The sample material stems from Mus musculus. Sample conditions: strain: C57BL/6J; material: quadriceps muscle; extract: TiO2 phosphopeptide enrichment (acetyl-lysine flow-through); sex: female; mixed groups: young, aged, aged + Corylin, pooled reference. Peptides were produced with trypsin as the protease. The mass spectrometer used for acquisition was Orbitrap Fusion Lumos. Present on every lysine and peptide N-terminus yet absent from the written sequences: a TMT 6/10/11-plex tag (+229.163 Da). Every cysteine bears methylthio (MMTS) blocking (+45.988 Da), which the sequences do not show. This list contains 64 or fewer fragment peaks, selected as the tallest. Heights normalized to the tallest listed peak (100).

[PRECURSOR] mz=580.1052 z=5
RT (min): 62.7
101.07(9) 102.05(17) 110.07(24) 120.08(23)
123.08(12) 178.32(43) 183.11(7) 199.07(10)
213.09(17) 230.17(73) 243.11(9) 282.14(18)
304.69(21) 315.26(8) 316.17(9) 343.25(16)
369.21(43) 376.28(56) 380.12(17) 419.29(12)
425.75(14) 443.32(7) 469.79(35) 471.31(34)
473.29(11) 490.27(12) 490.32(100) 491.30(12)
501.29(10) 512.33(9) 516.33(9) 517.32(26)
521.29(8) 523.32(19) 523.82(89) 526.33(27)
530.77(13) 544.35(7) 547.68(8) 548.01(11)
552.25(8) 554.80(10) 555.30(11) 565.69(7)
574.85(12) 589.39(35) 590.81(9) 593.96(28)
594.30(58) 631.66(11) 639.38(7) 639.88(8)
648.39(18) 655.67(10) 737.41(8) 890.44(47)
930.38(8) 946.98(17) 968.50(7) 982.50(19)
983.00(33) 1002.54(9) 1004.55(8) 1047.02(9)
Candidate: IQHELEEAEERADIAESQVNK
Match confidence: low, 50%
Alternatives: LQHELEEAEERADIAESQVNK, low, 50%
Mass alone cannot separate the I and L versions.
Measured neutral mass: 2895.490 Da
What each peak is under the best match:
101.07	imm(Q)
102.05	imm(E)
110.07	imm(H)
230.17	tag ion
304.69	b(3)(2+)
315.26	a(1)
343.25	b(1)
369.21	b(4)(2+)
376.28	y(1)
425.75	b(5)(2+)
471.31	b(2)
473.29	y(2)-NH3
490.27	b(6)(2+)
490.32	y(2)
554.80	b(7)(2+)
555.30	b(7)(2+) iso1
589.39	y(3)
593.96	b(13)(3+)
594.30	b(13)(3+) iso1
631.66	b(14)(3+)
737.41	b(4)
890.44	b(13)(2+)
946.98	b(14)(2+)
982.50	b(15)(2+)
983.00	b(15)(2+) iso1
1004.55	y(7)
1047.02	b(16)(2+)